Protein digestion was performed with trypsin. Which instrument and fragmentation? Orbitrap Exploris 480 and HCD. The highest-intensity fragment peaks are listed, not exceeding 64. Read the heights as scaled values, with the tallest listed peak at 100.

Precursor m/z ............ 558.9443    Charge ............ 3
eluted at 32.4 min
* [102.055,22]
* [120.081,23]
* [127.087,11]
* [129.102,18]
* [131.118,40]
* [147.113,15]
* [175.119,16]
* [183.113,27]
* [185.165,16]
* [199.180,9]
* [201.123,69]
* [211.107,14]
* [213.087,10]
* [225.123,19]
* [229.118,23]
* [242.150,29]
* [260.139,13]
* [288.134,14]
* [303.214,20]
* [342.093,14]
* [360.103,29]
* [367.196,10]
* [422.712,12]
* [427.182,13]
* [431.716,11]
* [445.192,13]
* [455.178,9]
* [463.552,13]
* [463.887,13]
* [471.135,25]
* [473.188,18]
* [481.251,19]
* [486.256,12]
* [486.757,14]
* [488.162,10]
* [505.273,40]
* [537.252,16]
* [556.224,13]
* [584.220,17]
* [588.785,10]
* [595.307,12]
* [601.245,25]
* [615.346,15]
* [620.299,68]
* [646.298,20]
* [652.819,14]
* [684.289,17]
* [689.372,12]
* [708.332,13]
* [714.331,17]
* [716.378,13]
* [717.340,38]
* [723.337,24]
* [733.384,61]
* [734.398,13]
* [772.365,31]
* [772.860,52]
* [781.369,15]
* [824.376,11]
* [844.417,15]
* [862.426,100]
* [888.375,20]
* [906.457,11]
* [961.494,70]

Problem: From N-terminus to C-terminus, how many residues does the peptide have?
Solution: The peptide is 14 residues long.

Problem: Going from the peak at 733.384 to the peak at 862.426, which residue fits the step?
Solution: Delta = 129.042; match: glutamate (E) (residue mass 129.043).

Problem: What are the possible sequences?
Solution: IQEDDIVELDSDRK
Certainty: 0.99

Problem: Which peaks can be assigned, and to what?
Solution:
mz,ion
147.113,y1
303.214,y2
505.273,y4
620.299,y5
733.384,y6
367.196,y6(2+)
862.426,y7
431.716,y7(2+)
961.494,y8
481.251,y8(2+)
595.307,y10(2+)
652.819,y11(2+)
717.340,y12(2+)
781.369,y13(2+)
242.150,b2
601.245,b5
714.331,b6
129.102,y1-18
844.417,y7-18
422.712,y7-18(2+)
708.332,y12-18(2+)
772.365,y13-18(2+)
772.860,y13-17(2+)
225.123,b2-17
584.220,b5-17
201.123,int(DI-28)
229.118,int(DI)
342.093,int(EDD-18)
360.103,int(EDD)
445.192,int(ELDS)
473.188,int(EDDI)
488.162,int(QEDD)
102.055,immonium E

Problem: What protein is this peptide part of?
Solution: SPFH domain-containing protein (FRZ02_26635, A0ABY3GV32, Streptomyces albidoflavus), residues 289 to 302 (other genes whose proteins hold it: 1).

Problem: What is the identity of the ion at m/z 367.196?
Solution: m/z 367.196 corresponds to y6(2+), i.e. the last 6 residues (LDSDRK), charge 2+.